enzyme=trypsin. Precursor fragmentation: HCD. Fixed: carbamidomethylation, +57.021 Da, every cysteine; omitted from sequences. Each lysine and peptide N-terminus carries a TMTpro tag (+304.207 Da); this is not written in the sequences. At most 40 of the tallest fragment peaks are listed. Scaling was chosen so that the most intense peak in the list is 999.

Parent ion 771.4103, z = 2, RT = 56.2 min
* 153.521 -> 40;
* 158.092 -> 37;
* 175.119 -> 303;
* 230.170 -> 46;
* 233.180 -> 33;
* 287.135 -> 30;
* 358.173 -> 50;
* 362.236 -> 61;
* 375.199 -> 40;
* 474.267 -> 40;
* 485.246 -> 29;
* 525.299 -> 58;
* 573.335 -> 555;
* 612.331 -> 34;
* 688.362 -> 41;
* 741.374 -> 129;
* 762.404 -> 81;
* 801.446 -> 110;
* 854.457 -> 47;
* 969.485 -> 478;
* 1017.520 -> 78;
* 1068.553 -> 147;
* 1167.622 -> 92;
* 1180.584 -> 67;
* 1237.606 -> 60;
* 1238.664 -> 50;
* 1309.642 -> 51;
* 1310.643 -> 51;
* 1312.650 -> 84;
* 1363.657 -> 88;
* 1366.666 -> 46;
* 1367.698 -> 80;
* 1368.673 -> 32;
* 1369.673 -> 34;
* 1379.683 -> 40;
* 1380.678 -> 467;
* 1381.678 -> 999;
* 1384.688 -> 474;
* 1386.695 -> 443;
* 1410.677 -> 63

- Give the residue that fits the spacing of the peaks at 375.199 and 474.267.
  The two peaks differ by 99.068; this matches valine (V), residue mass 99.068.

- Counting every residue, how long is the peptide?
  Residues: 11.

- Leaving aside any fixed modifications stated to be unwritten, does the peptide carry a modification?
  No, none.

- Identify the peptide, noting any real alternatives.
  1) GYSELDVVAER (99%)

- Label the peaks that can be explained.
  y1 +R	175.119
y3 +AE	375.199
y4 +V	474.267
y5 +V	573.335
y6 +D	688.362
y7 +L	801.446
y9 +SE	1017.520
y10 +Y	1180.584
b1 +G	362.236
b2 +Y	525.299
b3 +S	612.331
b4 +E	741.374
b5 +L	854.457
b6 +D	969.485
b7 +V	1068.553
b8 +V	1167.622
b9 +A	1238.664
b10 +E	1367.698
y1-NH3	158.092
y2-NH3	287.135
y3-NH3	358.173
prec-H2O^2	762.404

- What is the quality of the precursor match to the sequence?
  Computed m/z 771.4102, giving +0.2 ppm error.

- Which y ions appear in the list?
  y1, y3, y4, y5, y6, y7, y9 and y10.